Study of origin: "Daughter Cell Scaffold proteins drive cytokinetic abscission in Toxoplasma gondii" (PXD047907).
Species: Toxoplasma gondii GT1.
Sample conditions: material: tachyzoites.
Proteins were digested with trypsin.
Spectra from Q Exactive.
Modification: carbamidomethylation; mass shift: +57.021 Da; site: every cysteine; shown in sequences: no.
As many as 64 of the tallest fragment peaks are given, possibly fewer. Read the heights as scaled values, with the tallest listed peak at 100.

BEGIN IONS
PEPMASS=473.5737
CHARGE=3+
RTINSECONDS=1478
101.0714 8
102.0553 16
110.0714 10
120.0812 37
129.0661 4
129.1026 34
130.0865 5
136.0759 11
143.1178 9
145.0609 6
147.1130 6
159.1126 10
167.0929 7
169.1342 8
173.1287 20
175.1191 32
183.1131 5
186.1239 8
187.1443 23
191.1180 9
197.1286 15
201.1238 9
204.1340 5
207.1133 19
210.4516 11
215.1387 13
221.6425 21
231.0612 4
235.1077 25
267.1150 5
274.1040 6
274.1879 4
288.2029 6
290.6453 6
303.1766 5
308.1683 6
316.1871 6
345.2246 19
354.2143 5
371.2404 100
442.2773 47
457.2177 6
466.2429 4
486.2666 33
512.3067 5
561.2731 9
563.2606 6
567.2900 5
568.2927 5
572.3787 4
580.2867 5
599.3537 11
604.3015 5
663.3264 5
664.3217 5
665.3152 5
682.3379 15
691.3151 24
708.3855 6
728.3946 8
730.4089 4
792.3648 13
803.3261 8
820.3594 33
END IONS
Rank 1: SFRDGQEIDPVR
How sure: 0.99
Other candidates: nothing close
Modified residues: none; Molecular formula: C60H95N19O21; Bonds covered: 8 of 11; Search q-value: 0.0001; Protein match: Citrate synthase (TGGT1_268890, S7V4M3); Location: 313-324; Organism: Toxoplasma gondii; Precursor neutral mass: 1417.699 Da; Order not shown by the fragments: S1-F2, R3-G5
Ions assigned: imm(Q) (101.0714) | imm(E) (102.0553) | imm(F) (120.0812) | internal-PV-CO (169.1342) | y1 (175.1191) | y3 2+ (186.1239) | internal-PV (197.1286) | a2 (207.1133) | b2 (235.1077) | y2 (274.1879) | y3-NH3 (354.2143) | y3 (371.2404) | internal-RDGQ (457.2177) | y4 (486.2666) | b5 (563.2606) | y5 (599.3537) | a6 (663.3264) | b6 (691.3151) | y6 (728.3946) | a7 (792.3648) | b7-NH3 (803.3261) | b7 (820.3594)